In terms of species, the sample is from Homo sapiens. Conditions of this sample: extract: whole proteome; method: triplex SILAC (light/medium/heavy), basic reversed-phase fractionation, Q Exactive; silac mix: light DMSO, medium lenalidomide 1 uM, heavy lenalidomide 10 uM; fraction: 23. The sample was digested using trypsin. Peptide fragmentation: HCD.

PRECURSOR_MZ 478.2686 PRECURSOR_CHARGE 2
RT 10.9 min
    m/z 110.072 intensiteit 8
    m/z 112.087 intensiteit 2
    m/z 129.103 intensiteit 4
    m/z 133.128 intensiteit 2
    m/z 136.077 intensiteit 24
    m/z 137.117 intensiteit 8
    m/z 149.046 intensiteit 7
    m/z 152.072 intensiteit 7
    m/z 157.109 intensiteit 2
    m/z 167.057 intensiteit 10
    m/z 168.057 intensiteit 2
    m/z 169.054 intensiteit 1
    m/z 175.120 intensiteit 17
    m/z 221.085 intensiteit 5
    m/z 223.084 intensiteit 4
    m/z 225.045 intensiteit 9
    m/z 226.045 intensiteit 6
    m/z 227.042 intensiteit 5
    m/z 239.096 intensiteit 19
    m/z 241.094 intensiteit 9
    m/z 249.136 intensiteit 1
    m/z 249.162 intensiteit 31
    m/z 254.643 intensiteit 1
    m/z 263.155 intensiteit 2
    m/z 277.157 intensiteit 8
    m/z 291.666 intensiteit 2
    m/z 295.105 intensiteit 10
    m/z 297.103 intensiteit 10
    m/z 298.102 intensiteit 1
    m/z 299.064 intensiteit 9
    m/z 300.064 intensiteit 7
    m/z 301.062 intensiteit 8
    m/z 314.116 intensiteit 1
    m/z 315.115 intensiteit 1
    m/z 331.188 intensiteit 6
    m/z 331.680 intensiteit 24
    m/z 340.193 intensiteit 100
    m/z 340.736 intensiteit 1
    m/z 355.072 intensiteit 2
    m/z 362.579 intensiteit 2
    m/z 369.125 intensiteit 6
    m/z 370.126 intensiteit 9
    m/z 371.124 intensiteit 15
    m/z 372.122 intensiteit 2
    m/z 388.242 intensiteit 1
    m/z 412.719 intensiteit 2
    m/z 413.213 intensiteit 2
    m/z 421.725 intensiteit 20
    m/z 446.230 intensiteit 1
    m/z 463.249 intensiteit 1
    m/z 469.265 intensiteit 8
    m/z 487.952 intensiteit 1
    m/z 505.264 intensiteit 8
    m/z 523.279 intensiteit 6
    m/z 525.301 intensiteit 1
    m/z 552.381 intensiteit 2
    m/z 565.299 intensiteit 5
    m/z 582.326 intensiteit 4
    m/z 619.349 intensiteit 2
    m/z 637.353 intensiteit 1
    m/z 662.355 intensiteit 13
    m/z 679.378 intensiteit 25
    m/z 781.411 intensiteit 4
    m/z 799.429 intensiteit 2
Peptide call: IYPGHGRR
Posterior probability: 99%
Formula: C42H66N16O10; Theoretical neutral mass: 954.5148 Da; Precursor mass error: +8.2 ppm; Matched intensity: 59%; Bonds covered: 6 of 7; From protein: Large ribosomal subunit protein eL24 (RPL24, P83731); Taxon: Homo sapiens; Observed mass: 954.523 Da
Fragment annotation:
| m/z | ion |
|---|---|
| 110.07 | imm. H |
| 112.09 | imm. R-NH3 |
| 136.08 | imm. Y |
| 157.11 | y1-H2O |
| 175.12 | y1 |
| 249.16 | a2 |
| 254.64 | y4-NH3++ |
| 263.16 | y4++ |
| 277.16 | b2 |
| 291.67 | y5++ |
| 331.68 | y6-NH3++ |
| 340.19 | y6++ |
| 388.24 | y3 |
| 421.73 | y7++ |
| 469.27 | prec-H2O++ |
| 505.26 | internal PGHGR |
| 525.30 | y4 |
| 565.30 | y5-NH3 |
| 582.33 | y5 |
| 662.36 | y6-NH3 |
| 679.38 | y6 |
| 781.41 | b7 |